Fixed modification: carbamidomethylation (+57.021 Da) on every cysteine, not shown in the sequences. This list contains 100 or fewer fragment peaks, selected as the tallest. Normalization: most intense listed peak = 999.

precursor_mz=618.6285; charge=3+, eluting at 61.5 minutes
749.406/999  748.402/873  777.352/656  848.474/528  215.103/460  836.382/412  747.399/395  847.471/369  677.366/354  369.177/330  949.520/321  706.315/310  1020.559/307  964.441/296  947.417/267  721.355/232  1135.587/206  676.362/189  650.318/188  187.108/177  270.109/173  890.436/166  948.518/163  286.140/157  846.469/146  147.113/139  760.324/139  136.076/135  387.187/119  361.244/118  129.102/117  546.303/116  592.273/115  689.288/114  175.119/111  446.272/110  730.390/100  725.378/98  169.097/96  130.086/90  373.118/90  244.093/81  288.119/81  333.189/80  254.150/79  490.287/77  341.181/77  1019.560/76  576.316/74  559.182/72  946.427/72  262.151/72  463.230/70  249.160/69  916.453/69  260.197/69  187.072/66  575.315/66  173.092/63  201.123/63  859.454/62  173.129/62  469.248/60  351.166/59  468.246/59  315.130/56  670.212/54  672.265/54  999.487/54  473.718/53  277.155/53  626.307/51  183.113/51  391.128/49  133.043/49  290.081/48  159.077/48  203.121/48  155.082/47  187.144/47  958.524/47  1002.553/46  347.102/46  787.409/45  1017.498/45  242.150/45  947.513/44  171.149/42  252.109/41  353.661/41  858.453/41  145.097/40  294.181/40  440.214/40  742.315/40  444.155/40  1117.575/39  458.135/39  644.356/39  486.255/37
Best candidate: KGNYENALQDACETIK [confident, 99%]
Modified residues: only the fixed ones
Chemical formula: C77H124N22O29S
Calculated mass: 1852.8625 Da
Intensity explained: 31%
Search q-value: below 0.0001
Protein match: Stress-induced-phosphoprotein 1 (stip1, A0A8C4I188)
Observed mass: 1852.864 Da
Stretches of unproven order: K1-Y4
Fragment assignments: y1-18 = 129.102; y1-17 = 130.086; imm C(cam) = 133.043; imm Y = 136.076; y1 = 147.113; b2-17 = 169.097; y2 = 260.197; int ENA = 315.130; int DAC = 347.102; b6^2 = 353.661; y3 = 361.244; int CET-18 = 373.118; int CET = 391.128; b4 = 463.230; y8-18^2 = 473.718; y4 = 490.287; b5 = 592.273; y5 = 650.318; b6-17 = 689.288; b6 = 706.315; y6 = 721.355; b7-17 = 760.324; b7 = 777.352; y7 = 836.382; b8 = 890.436; y8-18 = 946.427; y8-17 = 947.417; y8 = 964.441

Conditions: The sample derives from Dicentrarchus labrax. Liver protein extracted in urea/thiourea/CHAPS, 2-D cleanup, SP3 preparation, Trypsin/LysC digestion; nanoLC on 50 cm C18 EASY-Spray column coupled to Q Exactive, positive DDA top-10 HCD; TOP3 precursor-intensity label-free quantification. Sample conditions: material: liver; time: 85 days of feeding. Protein cleavage by trypsin. The peptides were measured on Q Exactive.